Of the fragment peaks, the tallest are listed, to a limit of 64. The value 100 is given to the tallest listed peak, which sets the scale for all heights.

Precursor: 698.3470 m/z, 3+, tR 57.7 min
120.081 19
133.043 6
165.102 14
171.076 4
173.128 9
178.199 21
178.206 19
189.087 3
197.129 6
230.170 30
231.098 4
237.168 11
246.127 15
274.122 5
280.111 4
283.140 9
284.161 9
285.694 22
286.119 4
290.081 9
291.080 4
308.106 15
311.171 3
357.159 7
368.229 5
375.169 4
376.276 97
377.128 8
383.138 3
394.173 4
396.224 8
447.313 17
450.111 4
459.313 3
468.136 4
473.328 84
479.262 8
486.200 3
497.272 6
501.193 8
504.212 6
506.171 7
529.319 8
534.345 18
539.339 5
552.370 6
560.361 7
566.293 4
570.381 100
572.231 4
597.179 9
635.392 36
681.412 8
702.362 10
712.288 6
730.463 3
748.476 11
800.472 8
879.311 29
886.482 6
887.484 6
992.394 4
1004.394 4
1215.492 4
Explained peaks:
  376.276 y1 +K(+229.16)
  473.328 y2 +P
  237.168 y2++
  570.381 y3 +P
  285.694 y3++
  800.472 y5 +TE
  308.106 b2 +FC(+57.02)
  468.136 b3 +C(+57.02)
  597.179 b4 +E
  879.311 b8
  992.394 b9 +L
  552.370 y3-H2O
  681.412 y4-H2O
  280.111 a2
  171.076 int(TS-H2O)
  189.087 int(TS)
  231.098 int(TE)
  283.140 int(PAGG)
  290.081 int(C(+57.02)E)
  396.224 int(PAGGL)
  450.111 int(C(+57.02)C(+57.02)E)
  497.272 int(PAGGLT)
  120.081 Imm-F
  133.043 Imm-C(cam)
  230.170 tag ion
Possible sequences:
* FC(+57.02)C(+57.02)EPAGGLTSLTEPPK(+229.16) [almost certain, 99%]
Formula: C88[13C]4H146N21[15N]O29S2
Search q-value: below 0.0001
Source protein: NADH dehydrogenase [ubiquinone] flavoprotein 2, mitochondrial (Ndufv2, Q9D6J6)
Taxon: Mus musculus

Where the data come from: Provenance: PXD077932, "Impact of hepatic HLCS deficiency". The sample was prepared from Mus musculus. Recorded for this sample: run type: fraction series; material: liver; genotype: Hlcs floxed; time: 24 h fasted; tmt mix: eGFP-injected control and iCre-injected Hlcs liver knockout; fraction: 16. Proteolysis was carried out with trypsin. Acquired on Orbitrap Fusion Lumos with HCD.